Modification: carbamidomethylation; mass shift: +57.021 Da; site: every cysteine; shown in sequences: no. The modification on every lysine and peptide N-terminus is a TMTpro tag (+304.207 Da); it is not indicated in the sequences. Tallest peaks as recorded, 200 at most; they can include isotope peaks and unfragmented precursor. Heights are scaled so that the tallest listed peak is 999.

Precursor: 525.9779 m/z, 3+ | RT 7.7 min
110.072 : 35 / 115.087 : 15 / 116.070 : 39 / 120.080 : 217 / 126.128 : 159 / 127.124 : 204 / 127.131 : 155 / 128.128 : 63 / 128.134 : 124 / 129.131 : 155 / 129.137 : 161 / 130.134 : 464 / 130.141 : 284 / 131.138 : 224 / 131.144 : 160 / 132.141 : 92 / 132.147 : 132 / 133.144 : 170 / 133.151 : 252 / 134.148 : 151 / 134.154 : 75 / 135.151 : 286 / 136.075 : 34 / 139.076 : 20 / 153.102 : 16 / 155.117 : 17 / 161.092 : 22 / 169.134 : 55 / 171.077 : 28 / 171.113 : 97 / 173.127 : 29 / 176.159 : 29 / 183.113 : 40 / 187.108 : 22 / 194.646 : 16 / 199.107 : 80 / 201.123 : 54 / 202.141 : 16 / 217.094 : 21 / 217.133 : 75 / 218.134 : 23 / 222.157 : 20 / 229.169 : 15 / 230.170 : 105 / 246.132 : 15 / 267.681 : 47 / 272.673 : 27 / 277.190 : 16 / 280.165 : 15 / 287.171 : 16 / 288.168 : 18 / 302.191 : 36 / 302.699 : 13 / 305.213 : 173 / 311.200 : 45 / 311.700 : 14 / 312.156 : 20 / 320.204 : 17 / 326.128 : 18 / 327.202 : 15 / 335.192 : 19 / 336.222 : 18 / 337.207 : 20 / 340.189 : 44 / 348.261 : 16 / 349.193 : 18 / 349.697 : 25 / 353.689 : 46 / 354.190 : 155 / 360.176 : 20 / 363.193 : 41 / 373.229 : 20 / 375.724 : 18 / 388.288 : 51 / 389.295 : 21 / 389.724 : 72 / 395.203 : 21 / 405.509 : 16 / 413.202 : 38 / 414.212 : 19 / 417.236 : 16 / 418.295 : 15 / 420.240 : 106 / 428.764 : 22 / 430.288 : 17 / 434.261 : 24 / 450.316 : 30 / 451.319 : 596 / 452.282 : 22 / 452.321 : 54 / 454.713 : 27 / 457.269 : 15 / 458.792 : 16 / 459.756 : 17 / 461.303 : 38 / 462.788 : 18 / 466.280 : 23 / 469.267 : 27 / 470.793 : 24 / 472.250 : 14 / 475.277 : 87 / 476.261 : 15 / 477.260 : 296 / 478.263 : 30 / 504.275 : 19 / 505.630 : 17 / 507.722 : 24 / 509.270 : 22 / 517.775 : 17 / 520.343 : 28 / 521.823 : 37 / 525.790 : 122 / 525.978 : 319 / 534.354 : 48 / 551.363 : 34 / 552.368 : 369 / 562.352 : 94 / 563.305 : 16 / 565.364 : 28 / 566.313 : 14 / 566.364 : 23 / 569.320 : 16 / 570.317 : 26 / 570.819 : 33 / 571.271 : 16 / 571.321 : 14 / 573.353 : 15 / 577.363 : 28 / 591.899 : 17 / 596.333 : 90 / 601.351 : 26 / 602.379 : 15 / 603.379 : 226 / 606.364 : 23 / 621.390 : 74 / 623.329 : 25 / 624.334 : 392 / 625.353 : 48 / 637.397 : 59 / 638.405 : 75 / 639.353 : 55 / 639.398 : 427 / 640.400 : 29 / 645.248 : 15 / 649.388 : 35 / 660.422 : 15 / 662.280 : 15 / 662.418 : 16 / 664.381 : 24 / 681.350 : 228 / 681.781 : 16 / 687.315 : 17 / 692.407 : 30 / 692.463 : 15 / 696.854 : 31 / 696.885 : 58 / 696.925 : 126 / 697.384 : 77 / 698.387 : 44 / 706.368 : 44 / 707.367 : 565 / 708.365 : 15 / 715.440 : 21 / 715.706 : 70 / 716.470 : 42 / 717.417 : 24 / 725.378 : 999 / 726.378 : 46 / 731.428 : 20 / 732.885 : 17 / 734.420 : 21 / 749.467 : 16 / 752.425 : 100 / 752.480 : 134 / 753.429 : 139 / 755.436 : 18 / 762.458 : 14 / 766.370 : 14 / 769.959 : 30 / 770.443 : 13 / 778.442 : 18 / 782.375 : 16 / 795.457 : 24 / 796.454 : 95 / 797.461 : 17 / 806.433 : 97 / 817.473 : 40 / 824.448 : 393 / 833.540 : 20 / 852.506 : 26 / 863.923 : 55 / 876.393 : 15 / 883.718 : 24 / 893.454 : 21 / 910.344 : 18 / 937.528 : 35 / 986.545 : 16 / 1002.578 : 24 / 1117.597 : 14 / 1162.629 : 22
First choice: DGTFVISKT (confidence 0.65); DGFTVISKT (confidence 0.30)
The order of two neighbouring residues is in doubt.
Matched peaks (first sequence):
immonium F 120.080
reporter ion 126.128
reporter ion 127.124
reporter ion 127.131
reporter ion 128.128
reporter ion 128.134
reporter ion 129.131
reporter ion 129.137
reporter ion 130.134
reporter ion 130.141
reporter ion 131.138
reporter ion 131.144
reporter ion 132.141
reporter ion 132.147
reporter ion 133.144
reporter ion 133.151
reporter ion 134.148
reporter ion 134.154
reporter ion 135.151
IS-CO internal 173.127
IS-H2O internal 183.113
IS internal 201.123
y2-H2O 2+ 267.681
whole tag 305.213
y3-H2O 2+ 311.200
y3-H2O 2+ M+1 311.700
y3 2+ 320.204
b1 420.240
b2 477.260
b2 M+1 478.263
SK internal 520.343
precursor 3+ 525.978
y2-H2O 534.354
y2 552.368
y3-H2O 621.390
y3 639.398
y3 M+1 640.400
a4 697.384
a4 M+1 698.387
b4-H2O 707.367
b4-H2O M+1 708.365
b4 725.378
b4 M+1 726.378
y4 752.480
a5 796.454
a5 M+1 797.461
b5-H2O 806.433
b5 824.448
y5-H2O 833.540
b6 937.528

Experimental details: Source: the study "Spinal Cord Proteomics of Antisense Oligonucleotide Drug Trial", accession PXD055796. The sample comes from Homo sapiens. Conditions of this sample: run type: fraction series; material: spinal cord tissue; extract: high-pH reversed-phase peptide fraction; fraction: 06. Proteins were proteolysed with trypsin. Recorded with HCD fragmentation (instrument: Orbitrap Astral).